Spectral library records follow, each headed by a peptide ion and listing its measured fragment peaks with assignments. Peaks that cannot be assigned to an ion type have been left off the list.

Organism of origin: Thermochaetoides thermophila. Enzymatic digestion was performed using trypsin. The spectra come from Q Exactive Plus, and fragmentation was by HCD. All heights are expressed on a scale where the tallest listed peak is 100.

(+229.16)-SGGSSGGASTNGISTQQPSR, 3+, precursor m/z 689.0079
803.402 -> I=100 "y7"
719.353 -> I=65 "b7"
790.391 -> I=59 "b8"
973.508 -> I=49 "y9"
359.204 -> I=41 "y3"
230.170 -> I=29 "tag ion"
175.119 -> I=22 "y1"
762.397 -> I=21 "a8"
716.370 -> I=19 "y6"
615.321 -> I=16 "y5"
877.422 -> I=16 "b9"
487.264 -> I=15 "y4"
859.412 -> I=14 "b9-H2O"
662.335 -> I=14 "b6"
605.310 -> I=13 "b5"
916.485 -> I=12 "y8"
101.071 -> I=9 "imm. Q"
257.124 -> I=9 "internal-QQ"
518.278 -> I=8 "b4"
634.338 -> I=7 "a6"
342.178 -> I=7 "y3-NH3"
431.246 -> I=7 "b3"
587.297 -> I=5 "b5-H2O"
216.098 -> I=5 "internal-TN"
262.151 -> I=5 "y2"
Probability correct: 0.99